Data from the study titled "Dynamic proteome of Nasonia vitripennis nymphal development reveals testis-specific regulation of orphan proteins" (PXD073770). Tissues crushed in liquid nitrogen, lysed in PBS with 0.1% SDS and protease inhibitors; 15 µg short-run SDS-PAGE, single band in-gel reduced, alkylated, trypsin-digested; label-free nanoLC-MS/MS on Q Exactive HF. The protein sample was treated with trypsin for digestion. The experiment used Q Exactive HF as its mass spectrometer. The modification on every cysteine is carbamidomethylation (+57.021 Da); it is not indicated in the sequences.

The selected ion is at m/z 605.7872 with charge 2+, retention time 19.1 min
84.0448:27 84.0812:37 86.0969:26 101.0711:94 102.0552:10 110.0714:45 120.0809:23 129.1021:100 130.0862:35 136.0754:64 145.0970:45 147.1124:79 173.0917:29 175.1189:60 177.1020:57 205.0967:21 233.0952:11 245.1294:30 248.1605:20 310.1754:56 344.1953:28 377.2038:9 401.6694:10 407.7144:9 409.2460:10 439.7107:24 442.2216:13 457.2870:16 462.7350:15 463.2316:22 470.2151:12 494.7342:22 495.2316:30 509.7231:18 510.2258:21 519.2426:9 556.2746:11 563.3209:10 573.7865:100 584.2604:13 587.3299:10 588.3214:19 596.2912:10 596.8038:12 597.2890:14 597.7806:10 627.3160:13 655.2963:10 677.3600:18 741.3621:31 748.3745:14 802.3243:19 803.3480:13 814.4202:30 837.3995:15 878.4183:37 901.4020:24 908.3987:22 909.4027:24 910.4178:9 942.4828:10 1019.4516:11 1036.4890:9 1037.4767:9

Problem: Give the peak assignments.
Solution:
129.1021,y1-H2O
573.7865,p-CH4SO++
101.0711,imm. Q
147.1124,y1
136.0754,imm. Y
177.1020,a2
310.1754,y2
110.0714,imm. H
878.4183,y7
84.0812,imm. K-NH3
130.0862,y1-NH3
741.3621,y6
495.2316,y8-NH3++
814.4202,y7-CH4SO
84.0448,imm. Q-NH3
901.4020,b8
439.7107,y7++
120.0809,imm. F
205.0967,b2
802.3243,b7
677.3600,y6-CH4SO
837.3995,b8-CH4SO
442.2216,a4
627.3160,y5
584.2604,b5
470.2151,b4
556.2746,y4
563.3209,y5-CH4SO
401.6694,b7++
942.4828,y8-CH4SO
655.2963,b6
409.2460,y3
407.7144,y7-CH4SO++

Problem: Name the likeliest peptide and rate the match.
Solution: {"GFQHNAM(+15.99)VYK": 0.99}

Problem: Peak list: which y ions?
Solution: y1, y2, y3, y4, y5, y6 and y7.

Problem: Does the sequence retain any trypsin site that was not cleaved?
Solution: The peptide contains none.

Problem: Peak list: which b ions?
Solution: b2, b4, b5, b6, b7 and b8.

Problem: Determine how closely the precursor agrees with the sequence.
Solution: Error in ppm: -0.2 (calculated m/z 605.7873).